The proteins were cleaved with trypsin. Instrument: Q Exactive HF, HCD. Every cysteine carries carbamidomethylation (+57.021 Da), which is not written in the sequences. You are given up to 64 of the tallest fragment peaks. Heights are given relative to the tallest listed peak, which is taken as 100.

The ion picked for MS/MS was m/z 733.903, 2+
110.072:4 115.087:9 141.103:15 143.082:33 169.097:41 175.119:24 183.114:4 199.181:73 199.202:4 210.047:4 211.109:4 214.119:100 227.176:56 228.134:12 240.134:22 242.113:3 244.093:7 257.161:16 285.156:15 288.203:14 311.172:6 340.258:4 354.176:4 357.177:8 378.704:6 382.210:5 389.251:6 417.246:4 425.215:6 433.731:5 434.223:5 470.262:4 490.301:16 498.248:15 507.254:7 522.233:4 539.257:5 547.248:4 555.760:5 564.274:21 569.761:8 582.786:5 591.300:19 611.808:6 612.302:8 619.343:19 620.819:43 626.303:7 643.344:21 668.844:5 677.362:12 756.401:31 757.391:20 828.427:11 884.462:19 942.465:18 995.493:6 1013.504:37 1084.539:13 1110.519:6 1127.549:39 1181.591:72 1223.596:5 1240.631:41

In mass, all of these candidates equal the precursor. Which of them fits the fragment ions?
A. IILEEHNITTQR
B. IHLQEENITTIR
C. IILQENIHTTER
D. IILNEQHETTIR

D

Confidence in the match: 0.99
What each peak is:
* 110.072 = immonium H
* 175.119 = y1+
* 199.181 = a2+
* 227.176 = b2+
* 228.134 = internal LN
* 244.093 = internal NE
* 288.203 = y2+
* 340.258 = b3+
* 357.177 = internal LNE
* 378.704 = y6++
* 389.251 = y3+
* 433.731 = y7-H2O++
* 434.223 = y7-NH3++
* 470.262 = internal ILNE
* 490.301 = y4+
* 498.248 = y8-H2O++
* 507.254 = y8++
* 555.760 = y9-NH3++
* 564.274 = y9++
* 611.808 = y10-H2O++
* 612.302 = y10-NH3++
* 619.343 = y5+
* 620.819 = y10++
* 668.844 = y11-NH3++
* 677.362 = y11++
* 756.401 = y6+
* 884.462 = y7+
* 995.493 = y8-H2O+
* 1013.504 = y8+
* 1110.519 = y9-NH3+
* 1127.549 = y9+
* 1223.596 = y10-NH3+
* 1240.631 = y10+